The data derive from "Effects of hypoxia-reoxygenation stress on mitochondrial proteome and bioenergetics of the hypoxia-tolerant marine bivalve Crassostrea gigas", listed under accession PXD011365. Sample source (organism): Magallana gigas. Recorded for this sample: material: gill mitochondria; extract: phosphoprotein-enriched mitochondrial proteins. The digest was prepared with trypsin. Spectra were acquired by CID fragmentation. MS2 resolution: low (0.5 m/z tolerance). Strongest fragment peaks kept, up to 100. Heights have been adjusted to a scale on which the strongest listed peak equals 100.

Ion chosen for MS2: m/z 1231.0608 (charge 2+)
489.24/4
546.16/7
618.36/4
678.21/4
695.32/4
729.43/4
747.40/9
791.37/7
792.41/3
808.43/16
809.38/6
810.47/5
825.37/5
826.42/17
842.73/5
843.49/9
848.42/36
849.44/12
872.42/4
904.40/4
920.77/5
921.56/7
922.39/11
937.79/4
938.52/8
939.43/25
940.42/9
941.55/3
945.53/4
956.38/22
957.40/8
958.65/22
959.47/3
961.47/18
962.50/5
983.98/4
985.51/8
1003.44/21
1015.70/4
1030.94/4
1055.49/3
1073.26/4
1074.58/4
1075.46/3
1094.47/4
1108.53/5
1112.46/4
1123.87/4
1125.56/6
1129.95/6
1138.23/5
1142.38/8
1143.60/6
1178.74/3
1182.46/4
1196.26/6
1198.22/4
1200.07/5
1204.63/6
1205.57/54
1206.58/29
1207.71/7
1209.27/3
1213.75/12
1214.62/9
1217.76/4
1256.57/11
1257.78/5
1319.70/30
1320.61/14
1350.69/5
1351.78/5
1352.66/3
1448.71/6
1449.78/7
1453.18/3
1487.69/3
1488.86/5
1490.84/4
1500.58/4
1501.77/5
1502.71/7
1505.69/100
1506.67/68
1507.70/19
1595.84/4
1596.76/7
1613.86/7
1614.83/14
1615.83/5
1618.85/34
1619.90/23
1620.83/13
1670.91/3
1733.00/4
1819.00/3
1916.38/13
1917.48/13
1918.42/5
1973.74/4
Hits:
#1 SDDNNPSLIGENPFLTEENAER, 0.99
Modifications: none; Molecular formula: C102H157N29O42; Monoisotopic mass: 2460.1041 Da; Mass error: +1.2 ppm; Bonds covered: 14 of 21; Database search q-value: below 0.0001; Neutral mass: 2460.107 Da
Fragment matches: y4 489.24, b5 546.16, y5 618.36, y6-H2O 729.43, y6 747.40, b8-H2O 825.37, b8-NH3 826.42, b8 843.49, y7 848.42, y7 isotope 849.44, b9-H2O 938.52, b9-NH3 939.43, b9-NH3 isotope 940.42, b9 956.38, b9 isotope 957.40, y17++ 958.65, y8 961.47, y8 isotope 962.50, a10 985.51, y18++ 1015.70, y9 1108.53, b11-NH3 1125.56, b11 1142.38, y10 1205.57, y10 isotope 1206.58, b12 1256.57, y11 1319.70, y11 isotope 1320.61, y12 1448.71, y13-H2O 1487.69, b14 1500.58, y13 1505.69, y13 isotope 1506.67, b15-H2O 1595.84, b15-NH3 1596.76, b15 1613.86, y14 1618.85, y14 isotope 1619.90, y16 1819.00